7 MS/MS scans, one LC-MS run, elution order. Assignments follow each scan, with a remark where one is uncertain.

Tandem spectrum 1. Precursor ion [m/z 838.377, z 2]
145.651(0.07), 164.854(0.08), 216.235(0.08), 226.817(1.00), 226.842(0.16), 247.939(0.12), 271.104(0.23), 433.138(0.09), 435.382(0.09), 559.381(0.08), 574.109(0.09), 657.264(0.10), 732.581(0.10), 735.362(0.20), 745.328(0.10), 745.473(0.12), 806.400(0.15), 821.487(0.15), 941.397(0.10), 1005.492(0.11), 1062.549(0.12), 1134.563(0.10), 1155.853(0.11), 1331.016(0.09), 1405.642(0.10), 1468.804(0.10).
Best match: (tmtpro)-GGSNN(deam)AAGAEEAAHD, probability 70% or (tmtpro)-GGSN(deam)NAAGAEEAAHD, probability 10%
Neutral mass: 1674.739 Da
Fragment ions for the leading candidate: 271.104 = y2, 941.397 = y10, 735.362 = b5, 806.400 = b6, 1005.492 = b9, 1405.642 = b13

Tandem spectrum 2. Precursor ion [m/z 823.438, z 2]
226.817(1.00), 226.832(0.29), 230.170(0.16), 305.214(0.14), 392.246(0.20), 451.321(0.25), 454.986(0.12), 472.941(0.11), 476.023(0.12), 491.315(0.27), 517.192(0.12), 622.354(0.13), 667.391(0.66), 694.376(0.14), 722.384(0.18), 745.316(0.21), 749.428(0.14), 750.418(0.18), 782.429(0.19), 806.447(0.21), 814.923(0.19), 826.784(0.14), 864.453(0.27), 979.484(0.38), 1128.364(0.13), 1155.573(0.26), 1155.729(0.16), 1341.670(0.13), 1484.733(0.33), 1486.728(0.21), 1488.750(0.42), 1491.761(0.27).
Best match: (tmtpro)-SVMQNN(deam)SEK(tmtpro), probability 99%
Chemical formula: C56[13C]14H118N14[15N]4O24S
Neutral mass: 1644.861 Da
Fragment ions: 451.321 = y1, 667.391 = y3, 782.429 = y4, 1155.573 = y7, 392.246 = b1, 491.315 = b2, 622.354 = b3, 750.418 = b4, 864.453 = b5, 979.484 = b6, 814.923 = precursor-NH3++, 305.214 = whole tag

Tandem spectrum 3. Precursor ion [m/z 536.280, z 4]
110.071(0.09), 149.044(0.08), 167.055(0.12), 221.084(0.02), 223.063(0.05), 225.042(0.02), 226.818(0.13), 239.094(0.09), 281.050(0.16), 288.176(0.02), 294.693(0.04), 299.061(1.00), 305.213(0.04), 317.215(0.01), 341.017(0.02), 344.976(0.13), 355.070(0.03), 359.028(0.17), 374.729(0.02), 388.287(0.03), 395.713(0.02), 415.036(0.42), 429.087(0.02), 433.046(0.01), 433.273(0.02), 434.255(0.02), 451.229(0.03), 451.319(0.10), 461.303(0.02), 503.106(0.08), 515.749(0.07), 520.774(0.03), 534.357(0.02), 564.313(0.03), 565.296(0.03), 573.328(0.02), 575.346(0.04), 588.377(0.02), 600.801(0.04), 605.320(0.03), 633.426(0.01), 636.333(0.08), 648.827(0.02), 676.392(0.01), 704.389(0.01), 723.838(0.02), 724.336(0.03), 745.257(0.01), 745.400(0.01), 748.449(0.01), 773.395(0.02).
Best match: (tmtpro)-EMAHQELGMEVMK(tmtpro) isolated at M+1, probability 75%
Neutral mass: 2141.091 Da (M+1 peak)
Fragment ions: 451.319 = y1, 434.255 = b1, 565.296 = b2, 636.333 = b3, 773.395 = b4, 451.229 = b5++, 515.749 = b6++, 600.801 = b8++, 745.400 = a4, 110.071 = immonium H, 305.213 = whole tag

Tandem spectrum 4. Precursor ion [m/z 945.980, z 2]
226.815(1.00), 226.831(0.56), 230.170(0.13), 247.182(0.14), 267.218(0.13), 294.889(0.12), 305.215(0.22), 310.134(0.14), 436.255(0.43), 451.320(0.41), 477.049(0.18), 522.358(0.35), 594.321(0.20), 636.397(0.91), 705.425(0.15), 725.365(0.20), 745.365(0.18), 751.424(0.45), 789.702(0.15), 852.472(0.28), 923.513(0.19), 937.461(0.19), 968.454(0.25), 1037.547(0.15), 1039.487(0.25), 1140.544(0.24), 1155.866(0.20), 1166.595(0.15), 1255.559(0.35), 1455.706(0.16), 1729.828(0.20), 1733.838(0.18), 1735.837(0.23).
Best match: (tmtpro)-MSAMENATN(deam)NAK(tmtpro), probability 99%
Chemical formula: C65[13C]14H133N17[15N]4O27S2
Neutral mass: 1889.945 Da
Fragment ions: 451.320 = y1, 522.358 = y2, 636.397 = y3, 751.424 = y4, 852.472 = y5, 923.513 = y6, 1037.547 = y7, 1166.595 = y8, 1455.706 = y11, 436.255 = b1, 594.321 = b3, 725.365 = b4, 968.454 = b6, 1039.487 = b7, 1140.544 = b8, 1255.559 = b9, 937.461 = precursor-NH3++, 305.215 = whole tag

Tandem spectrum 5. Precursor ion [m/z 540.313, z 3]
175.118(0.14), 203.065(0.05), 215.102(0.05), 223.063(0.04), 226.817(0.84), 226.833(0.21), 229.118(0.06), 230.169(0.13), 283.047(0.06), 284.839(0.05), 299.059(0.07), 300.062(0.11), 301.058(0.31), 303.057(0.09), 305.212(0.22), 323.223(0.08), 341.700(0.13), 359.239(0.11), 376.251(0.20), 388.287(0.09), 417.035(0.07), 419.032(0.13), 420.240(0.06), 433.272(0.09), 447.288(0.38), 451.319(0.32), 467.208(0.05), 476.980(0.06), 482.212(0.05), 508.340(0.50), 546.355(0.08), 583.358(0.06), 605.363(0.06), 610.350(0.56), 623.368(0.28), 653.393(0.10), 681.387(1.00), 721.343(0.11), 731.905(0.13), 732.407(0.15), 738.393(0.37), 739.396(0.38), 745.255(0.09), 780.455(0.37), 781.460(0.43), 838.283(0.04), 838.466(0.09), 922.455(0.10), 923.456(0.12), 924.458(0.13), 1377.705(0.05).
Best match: (tmtpro)-AAYAVVDDGK(tmtpro) isolated at M+2, probability 99%
Chemical formula: C60[13C]14H119N13[15N]4O22
Neutral mass: 1617.917 Da (M+2 peak)
Fragment ions: 451.319 = y1, 508.340 = y2, 623.368 = y3, 738.393 = y4, 376.251 = b1, 447.288 = b2, 610.350 = b3, 681.387 = b4, 780.455 = b5, 653.393 = a4, 215.102 = VD internal, 305.212 = whole tag, 739.396 = y4 isotope, 781.460 = b5 isotope

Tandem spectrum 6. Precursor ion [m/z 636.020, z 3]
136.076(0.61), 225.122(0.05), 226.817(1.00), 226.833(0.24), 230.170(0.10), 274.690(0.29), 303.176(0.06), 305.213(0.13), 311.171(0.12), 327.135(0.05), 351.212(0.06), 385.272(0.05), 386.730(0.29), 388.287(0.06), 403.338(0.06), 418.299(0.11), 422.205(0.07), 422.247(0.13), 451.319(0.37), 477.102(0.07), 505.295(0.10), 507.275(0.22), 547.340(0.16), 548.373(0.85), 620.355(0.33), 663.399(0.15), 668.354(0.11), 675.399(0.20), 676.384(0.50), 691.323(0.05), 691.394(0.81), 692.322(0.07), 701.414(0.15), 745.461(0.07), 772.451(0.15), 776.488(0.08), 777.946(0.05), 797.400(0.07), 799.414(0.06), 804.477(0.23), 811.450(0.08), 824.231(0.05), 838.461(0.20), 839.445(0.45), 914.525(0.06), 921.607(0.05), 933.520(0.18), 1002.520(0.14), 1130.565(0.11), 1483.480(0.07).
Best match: (tmtpro)-LEQ(deam)YYQIDPK(tmtpro), probability 98%
Chemical formula: C76[13C]14H138N14[15N]4O26
Neutral mass: 1905.038 Da
Fragment ions: 451.319 = y1, 548.373 = y2, 274.690 = y2++, 663.399 = y3, 776.488 = y4, 418.299 = b1, 547.340 = b2, 676.384 = b3, 839.445 = b4, 1002.520 = b5, 1130.565 = b6, 811.450 = a4, 136.076 = immonium Y, 305.213 = whole tag

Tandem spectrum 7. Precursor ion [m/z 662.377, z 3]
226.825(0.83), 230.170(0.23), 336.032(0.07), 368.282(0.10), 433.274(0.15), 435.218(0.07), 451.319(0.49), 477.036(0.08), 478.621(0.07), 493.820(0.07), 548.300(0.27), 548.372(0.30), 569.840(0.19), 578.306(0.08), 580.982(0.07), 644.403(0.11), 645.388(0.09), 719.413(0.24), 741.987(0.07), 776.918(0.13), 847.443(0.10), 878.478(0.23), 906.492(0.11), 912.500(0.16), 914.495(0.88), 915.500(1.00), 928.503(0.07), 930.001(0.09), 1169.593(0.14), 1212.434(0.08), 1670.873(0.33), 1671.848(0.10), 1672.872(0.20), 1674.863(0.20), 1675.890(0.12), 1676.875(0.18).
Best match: (tmtpro)-QDIGEILIDNPK(tmtpro), carrying a sodium ion in place of a proton (+21.982 Da) at an undetermined site, probability 90%
Neutral mass: 1984.109 Da
Fragment ions: 451.319 = y1, 548.372 = y2, 912.500 = y5, 569.840 = y7++, 719.413 = y10++, 776.918 = y11++, 433.274 = b1, 548.300 = b2, 847.443 = b5, 644.403 = y3-H2O, 645.388 = y3-NH3

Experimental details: Protease: trypsin. Which instrument? Orbitrap Fusion Lumos.